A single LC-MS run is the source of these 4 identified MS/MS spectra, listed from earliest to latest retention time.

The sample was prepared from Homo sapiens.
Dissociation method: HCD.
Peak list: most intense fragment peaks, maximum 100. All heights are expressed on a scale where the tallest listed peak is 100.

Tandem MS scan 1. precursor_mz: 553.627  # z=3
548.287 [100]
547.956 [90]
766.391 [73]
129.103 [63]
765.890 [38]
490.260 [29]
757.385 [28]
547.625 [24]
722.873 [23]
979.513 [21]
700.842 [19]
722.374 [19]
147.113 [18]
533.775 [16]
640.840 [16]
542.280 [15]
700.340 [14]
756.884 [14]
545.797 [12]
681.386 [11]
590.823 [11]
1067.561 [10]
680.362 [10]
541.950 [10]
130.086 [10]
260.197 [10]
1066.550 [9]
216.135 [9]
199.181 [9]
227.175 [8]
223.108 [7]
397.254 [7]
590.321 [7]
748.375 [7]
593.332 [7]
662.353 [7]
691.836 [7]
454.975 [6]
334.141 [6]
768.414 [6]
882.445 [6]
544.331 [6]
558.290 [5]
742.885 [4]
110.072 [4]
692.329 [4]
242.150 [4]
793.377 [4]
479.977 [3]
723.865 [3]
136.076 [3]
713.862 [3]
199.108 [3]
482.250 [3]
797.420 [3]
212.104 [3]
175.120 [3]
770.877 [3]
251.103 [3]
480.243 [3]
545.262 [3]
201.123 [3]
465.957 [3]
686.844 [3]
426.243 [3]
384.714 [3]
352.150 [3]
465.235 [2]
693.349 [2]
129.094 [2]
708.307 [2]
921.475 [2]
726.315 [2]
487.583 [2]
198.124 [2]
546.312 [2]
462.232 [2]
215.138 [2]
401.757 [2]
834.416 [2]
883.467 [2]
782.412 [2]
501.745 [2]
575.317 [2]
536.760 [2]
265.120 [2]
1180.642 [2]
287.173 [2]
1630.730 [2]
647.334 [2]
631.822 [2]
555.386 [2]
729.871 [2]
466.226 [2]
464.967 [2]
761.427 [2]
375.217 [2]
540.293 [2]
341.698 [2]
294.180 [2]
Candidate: KSYTISPNSHFHIK
Probability: 99%
Alternatives: none
Theoretical neutral mass: 1657.8576 Da
Order not fixed by the main ion series: none
Annotation: imm(H) 110.072, y1-H2O+ 129.103, y1-NH3+ 130.086, imm(Y) 136.076, y1+ 147.113, b2-H2O+ 198.124, b2-NH3+ 199.108, internal-IS 201.123, internal-PN 212.104, internal-TI 215.138, b2+ 216.135, internal-SY-CO 223.108, internal-SY 251.103, y2+ 260.197, internal-YT 265.120, internal-SYT-H2O 334.141, internal-SYT 352.150, y6++ 384.714, y3+ 397.254, b4-H2O+ 462.232, internal-SYTI 465.235, b4+ 480.243, y8++ 490.260, y9++ 533.775, y4+ 544.331, prec-H2O+++ 547.625, prec-NH3+++ 547.956, prec-NH3+++ isotope 548.287, b5-H2O+ 575.317, y10++ 590.321, b5+ 593.332, b11++ 631.822, y11++ 640.840, b6-H2O+ 662.353, b6+ 680.362, y5+ 681.386, b12-NH3++ 691.836, b12++ 700.340, b12++ isotope 700.842, y12-NH3++ 713.862, y12++ 722.374, y12++ isotope 722.873, b13-NH3++ 748.375, b13++ 756.884, y13-NH3++ 757.385, y13++ 765.890, y6+ 768.414, y7+ 882.445, y8+ 979.513, y9+ 1066.550, y9+ isotope 1067.561

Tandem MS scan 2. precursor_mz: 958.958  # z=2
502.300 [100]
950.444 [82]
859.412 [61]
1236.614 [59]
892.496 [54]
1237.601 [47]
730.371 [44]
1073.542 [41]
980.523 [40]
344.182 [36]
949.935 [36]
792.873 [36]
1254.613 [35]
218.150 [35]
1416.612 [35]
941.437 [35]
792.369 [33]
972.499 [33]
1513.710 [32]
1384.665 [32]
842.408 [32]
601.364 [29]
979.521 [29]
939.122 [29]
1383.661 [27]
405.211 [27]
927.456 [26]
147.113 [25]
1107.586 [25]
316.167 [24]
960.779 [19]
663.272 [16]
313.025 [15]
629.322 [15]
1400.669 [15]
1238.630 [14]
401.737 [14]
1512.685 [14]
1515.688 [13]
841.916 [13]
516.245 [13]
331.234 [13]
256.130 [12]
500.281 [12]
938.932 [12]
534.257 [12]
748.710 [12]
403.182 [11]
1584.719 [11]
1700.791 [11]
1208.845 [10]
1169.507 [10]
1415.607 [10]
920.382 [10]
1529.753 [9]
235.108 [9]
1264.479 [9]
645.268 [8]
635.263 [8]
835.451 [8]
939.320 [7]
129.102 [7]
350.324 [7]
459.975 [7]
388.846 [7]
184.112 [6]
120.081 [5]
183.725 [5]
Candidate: FSVAEEM[Oxidation]QSGSFVGNLAK
Probability: 99%
Alternatives: none
Theoretical neutral mass: 1915.8986 Da
Order not fixed by the main ion series: F1-S2, S11-F12, G14-N15
Annotation: imm(F) 120.081, y1-H2O+ 129.102, y1+ 147.113, y2+ 218.150, b2+ 235.108, b3-H2O+ 316.167, y3+ 331.234, b4+ 405.211, y5+ 502.300, b5-H2O+ 516.245, b5+ 534.257, y6+ 601.364, y15++ 792.369, y15++ isotope 792.873, y8+ 835.451, y16++ 841.916, y9+ 892.496, b8-H2O+ 920.382, prec-H2O++ 949.935, prec-NH3++ 950.444, y10+ 979.521, y11+ 1107.586, y12-H2O+ 1236.614, y12-NH3+ 1237.601, y12+ 1254.613, y13+ 1383.661, y13+ isotope 1384.665, b13+ 1415.607, y14+ 1512.685

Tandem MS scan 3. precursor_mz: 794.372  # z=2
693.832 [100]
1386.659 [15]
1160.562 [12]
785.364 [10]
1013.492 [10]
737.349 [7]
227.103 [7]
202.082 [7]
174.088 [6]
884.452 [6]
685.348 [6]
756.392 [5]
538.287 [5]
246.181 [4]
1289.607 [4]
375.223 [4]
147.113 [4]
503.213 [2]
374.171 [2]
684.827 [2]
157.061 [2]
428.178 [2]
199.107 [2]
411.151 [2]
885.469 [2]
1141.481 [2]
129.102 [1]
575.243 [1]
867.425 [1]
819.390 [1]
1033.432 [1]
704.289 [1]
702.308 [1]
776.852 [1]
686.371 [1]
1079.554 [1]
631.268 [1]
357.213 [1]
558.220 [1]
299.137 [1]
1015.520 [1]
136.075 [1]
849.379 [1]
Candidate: NSPEFEQAFYEVK
Probability: 99%
Alternatives: none
Theoretical neutral mass: 1586.7253 Da
Order not fixed by the main ion series: A8-F9
Annotation: y1-H2O+ 129.102, imm(Y) 136.075, y1+ 147.113, a2+ 174.088, internal-PE-CO 199.107, b2+ 202.082, internal-PE 227.103, y2+ 246.181, b3+ 299.137, y3-H2O+ 357.213, internal-PEF 374.171, y3+ 375.223, b4-NH3+ 411.151, b4+ 428.178, internal-PEFE 503.213, y4+ 538.287, b5-NH3+ 558.220, b5+ 575.243, internal-PEFEQ 631.268, y11-H2O++ 684.827, y11++ 693.832, internal-PEFEQA 702.308, b6+ 704.289, y12++ 737.349, y6+ 756.392, prec-H2O++ 785.364, y7-NH3+ 867.425, y7+ 884.452, y8+ 1013.492, b9-NH3+ 1033.432, y9+ 1160.562, y10+ 1289.607, y11+ 1386.659

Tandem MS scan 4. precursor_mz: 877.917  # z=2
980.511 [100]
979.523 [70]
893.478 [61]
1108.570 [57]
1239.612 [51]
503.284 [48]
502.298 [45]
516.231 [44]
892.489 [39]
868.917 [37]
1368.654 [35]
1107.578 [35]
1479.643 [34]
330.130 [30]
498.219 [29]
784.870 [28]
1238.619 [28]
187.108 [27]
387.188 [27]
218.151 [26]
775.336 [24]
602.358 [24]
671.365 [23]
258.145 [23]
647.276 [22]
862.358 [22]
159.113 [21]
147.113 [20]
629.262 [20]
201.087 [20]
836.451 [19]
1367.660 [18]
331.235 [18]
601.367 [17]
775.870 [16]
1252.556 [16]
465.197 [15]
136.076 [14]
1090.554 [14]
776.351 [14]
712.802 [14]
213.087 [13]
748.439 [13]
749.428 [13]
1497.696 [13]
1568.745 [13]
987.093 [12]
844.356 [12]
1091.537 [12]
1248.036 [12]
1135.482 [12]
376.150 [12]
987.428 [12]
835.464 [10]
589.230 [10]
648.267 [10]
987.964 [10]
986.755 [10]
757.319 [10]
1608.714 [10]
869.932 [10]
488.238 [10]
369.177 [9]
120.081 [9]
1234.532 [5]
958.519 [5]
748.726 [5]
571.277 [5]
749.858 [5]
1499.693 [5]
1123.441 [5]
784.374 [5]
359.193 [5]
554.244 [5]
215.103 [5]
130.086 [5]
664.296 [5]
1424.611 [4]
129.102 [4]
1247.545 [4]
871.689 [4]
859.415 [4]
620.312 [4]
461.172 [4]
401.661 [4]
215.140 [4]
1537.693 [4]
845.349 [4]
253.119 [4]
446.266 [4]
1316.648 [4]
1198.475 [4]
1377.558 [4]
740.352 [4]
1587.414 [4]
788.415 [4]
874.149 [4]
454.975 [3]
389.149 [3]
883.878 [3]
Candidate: SVAEEMQSGSFVGN[Deamidated]LAK
Probability: 99%
Alternatives: none
Theoretical neutral mass: 1753.8193 Da
Order not fixed by the main ion series: S1-V2
Annotation: imm(F) 120.081, y1-H2O+ 129.102, y1-NH3+ 130.086, y1+ 147.113, a2+ 159.113, b2+ 187.108, internal-AE 201.087, y2+ 218.151, b3+ 258.145, internal-AEE 330.130, y3+ 331.235, a4+ 359.193, b4-H2O+ 369.177, b4+ 387.188, internal-EMQ 389.149, y4+ 446.266, internal-AEEM 461.172, a5+ 488.238, b5-H2O+ 498.219, y5+ 503.284, b5+ 516.231, y6+ 602.358, y12++ 620.312, b6-H2O+ 629.262, b6+ 647.276, y14-H2O++ 740.352, y7+ 749.428, b7-H2O+ 757.319, b7+ 775.336, y15-H2O++ 775.870, y15-NH3++ 776.351, y15++ 784.870, y8+ 836.451, b8-H2O+ 844.356, b8-NH3+ 845.349, b8+ 862.358, prec-H2O++ 868.917, y9+ 893.478, y10+ 980.511, y11-H2O+ 1090.554, y11-NH3+ 1091.537, y11+ 1108.570, b11-H2O+ 1135.482, b12-H2O+ 1234.532, y12+ 1239.612, b12+ 1252.556, y13+ 1368.654, b14+ 1424.611, y14+ 1497.696, b15+ 1537.693, y15+ 1568.745, b16+ 1608.714